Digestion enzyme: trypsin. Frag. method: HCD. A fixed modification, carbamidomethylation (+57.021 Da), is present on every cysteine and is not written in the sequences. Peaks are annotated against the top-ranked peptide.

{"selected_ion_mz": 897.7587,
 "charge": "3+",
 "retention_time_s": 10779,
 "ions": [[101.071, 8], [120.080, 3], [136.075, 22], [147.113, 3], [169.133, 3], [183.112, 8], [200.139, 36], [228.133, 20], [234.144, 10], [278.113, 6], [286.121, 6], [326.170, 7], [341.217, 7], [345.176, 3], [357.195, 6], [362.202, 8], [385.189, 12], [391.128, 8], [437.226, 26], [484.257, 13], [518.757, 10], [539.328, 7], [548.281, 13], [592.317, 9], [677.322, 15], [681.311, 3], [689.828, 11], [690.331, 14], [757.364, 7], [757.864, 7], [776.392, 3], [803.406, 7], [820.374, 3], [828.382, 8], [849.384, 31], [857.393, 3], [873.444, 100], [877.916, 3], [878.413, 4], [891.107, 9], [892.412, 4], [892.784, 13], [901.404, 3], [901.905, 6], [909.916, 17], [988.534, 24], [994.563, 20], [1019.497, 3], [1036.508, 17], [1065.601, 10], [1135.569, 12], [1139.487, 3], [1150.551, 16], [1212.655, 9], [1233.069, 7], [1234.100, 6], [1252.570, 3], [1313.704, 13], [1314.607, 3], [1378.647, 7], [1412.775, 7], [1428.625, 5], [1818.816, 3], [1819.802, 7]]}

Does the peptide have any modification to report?
Affirmative: oxidation on M9.

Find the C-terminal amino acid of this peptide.
Residue: lysine (K).

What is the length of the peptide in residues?
A total of 21 residues.

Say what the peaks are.
y1 = 147.113; y2 = 234.144; y3 = 362.202; y4 = 548.281; y5 = 677.322; y6 = 776.392; y7 = 873.444; y7++ = 437.226; y8 = 1036.508; y8++ = 518.757; y9 = 1150.551; b2 = 228.133; b3 = 341.217; b5 = 592.317; b8 = 988.534; b9 = 1135.569; b11 = 1378.647; b11++ = 689.828; b13++ = 828.382; b14 = 1818.816; b14++ = 909.916; y3-NH3 = 345.176; b11-NH3++ = 681.311; b14-NH3++ = 901.404; a2 = 200.139; YN internal = 278.113; PVE internal = 326.170; M(+15.99)QD internal = 391.128; immonium Q = 101.071; immonium Y = 136.075; b11++ 13C = 690.331; b14-NH3++ 13C = 901.905

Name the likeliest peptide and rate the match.
NLLNHPWIM(+15.99)QDYNYPVEWQSK, 0.99

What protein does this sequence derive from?
Maternal embryonic leucine zipper kinase (MELK, Q14680), residues 256 to 276.

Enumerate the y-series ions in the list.
y1, y2, y3, y4, y5, y6, y7, y8 and y9.